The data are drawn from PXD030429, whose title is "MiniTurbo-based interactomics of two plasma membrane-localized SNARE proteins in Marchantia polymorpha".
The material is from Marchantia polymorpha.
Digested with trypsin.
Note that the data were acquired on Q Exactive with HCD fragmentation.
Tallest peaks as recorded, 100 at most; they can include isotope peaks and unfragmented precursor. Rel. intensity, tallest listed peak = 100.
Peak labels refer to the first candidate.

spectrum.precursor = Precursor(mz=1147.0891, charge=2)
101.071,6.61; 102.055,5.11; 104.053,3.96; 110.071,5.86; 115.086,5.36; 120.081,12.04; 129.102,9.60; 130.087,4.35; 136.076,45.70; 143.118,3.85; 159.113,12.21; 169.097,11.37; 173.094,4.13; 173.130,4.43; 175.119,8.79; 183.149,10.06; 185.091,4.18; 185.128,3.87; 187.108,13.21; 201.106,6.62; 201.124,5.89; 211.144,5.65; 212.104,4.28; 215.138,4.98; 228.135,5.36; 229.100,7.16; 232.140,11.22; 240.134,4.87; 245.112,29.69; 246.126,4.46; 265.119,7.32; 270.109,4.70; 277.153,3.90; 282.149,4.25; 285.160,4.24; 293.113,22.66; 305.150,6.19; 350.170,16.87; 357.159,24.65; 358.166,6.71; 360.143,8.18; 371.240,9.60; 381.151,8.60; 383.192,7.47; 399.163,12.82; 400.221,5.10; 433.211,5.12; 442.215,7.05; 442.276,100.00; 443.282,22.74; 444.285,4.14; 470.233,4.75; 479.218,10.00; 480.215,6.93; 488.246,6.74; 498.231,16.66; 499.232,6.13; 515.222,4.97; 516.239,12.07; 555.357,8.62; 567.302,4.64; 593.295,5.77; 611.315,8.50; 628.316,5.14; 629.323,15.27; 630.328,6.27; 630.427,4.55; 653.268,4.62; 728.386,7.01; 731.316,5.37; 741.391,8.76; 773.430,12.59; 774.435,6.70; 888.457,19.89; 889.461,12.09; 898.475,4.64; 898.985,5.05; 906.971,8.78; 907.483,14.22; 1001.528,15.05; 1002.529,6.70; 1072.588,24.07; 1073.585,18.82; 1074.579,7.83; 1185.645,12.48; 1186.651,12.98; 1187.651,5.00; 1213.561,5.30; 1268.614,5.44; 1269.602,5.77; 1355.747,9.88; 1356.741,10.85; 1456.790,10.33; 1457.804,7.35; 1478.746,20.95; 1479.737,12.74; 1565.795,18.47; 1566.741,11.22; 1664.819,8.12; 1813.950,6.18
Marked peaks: 175.119: y1, 371.240: y3, 1268.614: y10, 1478.746: y12, 1565.795: y13, 516.239: b7, 629.323: b8, 728.386: b9, 399.163: b6-18, 498.231: b7-18, 611.315: b8-18, 488.246: a7, 102.055: immonium E, 120.081: immonium F, 136.076: immonium Y, 499.232: b7-18 M+1, 630.328: b8 M+1, 1479.737: y12 M+1
Candidate sequences:
1. SAGGSGVLVSPLTYIFDEEPVR - 90%
Chemical formula: C103H161N25O34
Error: -0.1 ppm
Matched intensity: 22%
Measured neutral mass: 2292.164 Da
Order not shown by the fragments: S1-V7, P11-L12, T13-E19, P20-V21
Further peaks fit a co-eluting peptide: SVYEPMQTGLIAIDSMIPIGR, charge 2, m/z 1146.10; its peaks: 187.108: b2, 232.140: y2, 350.170: b3, 442.276: y4, 555.357: y5, 773.430: y7, 888.457: y8